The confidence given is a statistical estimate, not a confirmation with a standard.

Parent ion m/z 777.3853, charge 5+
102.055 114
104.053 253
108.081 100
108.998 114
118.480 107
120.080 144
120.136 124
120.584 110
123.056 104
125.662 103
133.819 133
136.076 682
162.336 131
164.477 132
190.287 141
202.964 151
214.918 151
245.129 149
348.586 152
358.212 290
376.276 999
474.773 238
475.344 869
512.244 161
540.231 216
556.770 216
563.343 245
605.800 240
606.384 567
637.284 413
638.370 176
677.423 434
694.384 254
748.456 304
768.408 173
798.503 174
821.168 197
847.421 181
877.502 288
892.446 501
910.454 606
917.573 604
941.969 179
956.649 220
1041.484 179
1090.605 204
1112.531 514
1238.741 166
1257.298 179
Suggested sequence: (+229.16)-AYVMESMAYLTAGMLDRPGFPDC(+57.02)SIEAAMVK(+229.16) [0.90]
Mods: a TMT 6/10/11-plex tag on the N-terminus, carbamidomethylation on C23 and a TMT 6/10/11-plex tag on K31 | Molecular formula: C165[13C]8H274N38[15N]2O50S5 | Calculated mass: 3881.8940 Da | Mass error: -1.0 ppm | Bond coverage: 10 of 30 | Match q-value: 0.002 | Organism: Felis catus | Observed mass: 3881.890 Da
Peak labels:
102.06	imm E
104.05	imm M
120.08	imm F
136.08	imm Y
245.13	internal-FP
376.28	y1
475.34	y2
563.34	b3
606.38	y3
677.42	y4
694.38	b4
748.46	y5
877.50	y6
892.45	b6-H2O
910.45	b6
1112.53	b8

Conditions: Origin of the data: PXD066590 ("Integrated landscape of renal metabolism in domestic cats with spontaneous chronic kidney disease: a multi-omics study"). The sample analysed here came from Felis catus. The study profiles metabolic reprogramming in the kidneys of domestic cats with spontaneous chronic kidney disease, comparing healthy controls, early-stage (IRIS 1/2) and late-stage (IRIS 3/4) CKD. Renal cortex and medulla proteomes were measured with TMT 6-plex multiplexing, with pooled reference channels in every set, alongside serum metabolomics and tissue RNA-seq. Experimental condition: material: kidney medulla. Enzymatic digestion was performed using trypsin. Measurements were performed with Orbitrap Fusion Lumos as the instrument.